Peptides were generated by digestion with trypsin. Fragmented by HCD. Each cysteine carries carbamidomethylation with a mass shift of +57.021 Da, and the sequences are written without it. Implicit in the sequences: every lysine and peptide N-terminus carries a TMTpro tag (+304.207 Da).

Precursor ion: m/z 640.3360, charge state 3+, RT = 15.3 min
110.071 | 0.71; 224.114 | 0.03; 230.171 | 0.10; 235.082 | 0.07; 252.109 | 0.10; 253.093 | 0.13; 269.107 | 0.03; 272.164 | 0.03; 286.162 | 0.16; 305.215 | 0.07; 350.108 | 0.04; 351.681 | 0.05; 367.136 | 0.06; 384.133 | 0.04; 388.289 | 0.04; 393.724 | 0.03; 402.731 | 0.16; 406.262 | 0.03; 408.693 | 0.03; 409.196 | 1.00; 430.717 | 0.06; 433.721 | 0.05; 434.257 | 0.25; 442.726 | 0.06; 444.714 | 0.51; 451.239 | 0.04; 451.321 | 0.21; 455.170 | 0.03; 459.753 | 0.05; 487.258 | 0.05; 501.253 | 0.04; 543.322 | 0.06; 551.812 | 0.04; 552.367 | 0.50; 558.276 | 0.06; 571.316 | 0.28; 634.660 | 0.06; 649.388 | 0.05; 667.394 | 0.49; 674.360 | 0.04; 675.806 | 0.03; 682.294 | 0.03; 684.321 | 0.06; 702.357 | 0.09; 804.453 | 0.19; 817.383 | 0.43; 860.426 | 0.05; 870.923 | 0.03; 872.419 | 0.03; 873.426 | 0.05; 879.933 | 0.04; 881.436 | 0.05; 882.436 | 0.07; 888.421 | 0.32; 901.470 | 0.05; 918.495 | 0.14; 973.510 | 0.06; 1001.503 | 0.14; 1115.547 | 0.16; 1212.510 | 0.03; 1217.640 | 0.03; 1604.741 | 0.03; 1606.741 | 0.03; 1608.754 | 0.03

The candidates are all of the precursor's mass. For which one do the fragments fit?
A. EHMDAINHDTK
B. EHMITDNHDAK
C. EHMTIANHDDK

A fits best.

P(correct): 0.99
Fragment annotation:
110.071: immonium H
224.114: internal-NH-CO
252.109: internal-NH
253.093: internal-HD
269.107: internal-HM
286.162: b2^2
305.215: cleaved tag
351.681: b3^2
367.136: internal-NHD
384.133: internal-HMD
393.724: y4-H2O^2
402.731: y4^2
406.262: a1
409.196: b4^2
434.257: b1
444.714: b5^2
451.239: y5-NH3^2
451.321: y1
455.170: internal-HMDA
459.753: y5^2
501.253: b6^2
543.322: a2
551.812: y7^2
552.367: y2
558.276: b7^2
571.316: b2
634.660: parent-NH3^3
649.388: y3-H2O
667.394: y3
674.360: a3
675.806: b9-NH3^2
684.321: b9^2
702.357: b3
804.453: y4
817.383: b4
860.426: a5
888.421: b5
901.470: y5-NH3
918.495: y5
973.510: a6
1001.503: b6
1115.547: b7
1217.640: y8